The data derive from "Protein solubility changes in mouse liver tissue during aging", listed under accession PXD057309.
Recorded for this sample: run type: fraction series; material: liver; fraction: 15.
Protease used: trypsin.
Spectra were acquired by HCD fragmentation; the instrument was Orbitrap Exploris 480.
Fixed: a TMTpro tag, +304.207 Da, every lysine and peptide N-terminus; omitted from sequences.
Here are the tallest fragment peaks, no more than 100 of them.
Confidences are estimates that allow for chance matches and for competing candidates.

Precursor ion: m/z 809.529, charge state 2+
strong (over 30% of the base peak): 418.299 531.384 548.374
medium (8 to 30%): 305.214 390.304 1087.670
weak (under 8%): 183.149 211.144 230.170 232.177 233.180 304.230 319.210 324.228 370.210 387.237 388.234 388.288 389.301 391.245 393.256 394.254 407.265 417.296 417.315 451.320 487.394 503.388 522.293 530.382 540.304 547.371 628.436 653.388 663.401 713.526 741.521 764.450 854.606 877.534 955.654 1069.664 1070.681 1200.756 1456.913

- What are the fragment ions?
  451.320 y1 +K; 548.374 y2 +P; 663.401 y3 +D; 764.450 y4 +T; 877.534 y5 +L; 1087.670 y7 +PL; 1200.756 y8 +I; 418.299 b1 +I; 531.384 b2 +I; 628.436 b3 +P; 741.521 b4 +L; 854.606 b5 +L; 955.654 b6 +T; 1070.681 b7 +D; 1069.664 y7-H2O; 390.304 a1; 503.388 a2; 713.526 a4; 183.149 internal IP-CO; 211.144 internal IP; 324.228 internal IPL; 540.304 internal PLLTD; 305.214 cleaved tag

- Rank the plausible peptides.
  {"IIPLLTDPK": "99%"}

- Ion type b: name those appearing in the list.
  b1, b2, b3, b4, b5, b6 and b7.

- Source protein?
  Epoxide hydrolase 1 (Ephx1, Q9D379), residues 160 to 168.

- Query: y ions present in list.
  y1, y2, y3, y4, y5, y7 and y8.

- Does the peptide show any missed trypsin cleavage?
  None were missed.